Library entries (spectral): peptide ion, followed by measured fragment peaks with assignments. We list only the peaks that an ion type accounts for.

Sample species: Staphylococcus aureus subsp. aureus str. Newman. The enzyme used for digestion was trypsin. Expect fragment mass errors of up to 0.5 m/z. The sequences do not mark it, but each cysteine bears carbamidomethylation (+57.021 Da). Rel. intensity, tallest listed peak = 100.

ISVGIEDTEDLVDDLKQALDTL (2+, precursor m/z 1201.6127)
1942.00 26.5 "b18"; 1501.76 40.0 "b14"; 1458.80 40.7 "y13"; 1230.64 46.2 "y11"; 1154.72 30.0 "b11-18";
1136.11 30.2 "b21^2 or y21-18^2"; 1131.65 89.6 "y10"; 1101.88 44.3 "y20^2"; 1085.79 100.0 "b20^2"; 1059.75 38.7 "b10";
1016.64 25.4 "y9"; 971.75 31.3 "b18^2"; 926.65 31.0 "b9-18"; 901.68 41.4 "y8"; 788.61 34.1 "y7"
Confidence in the match: 99%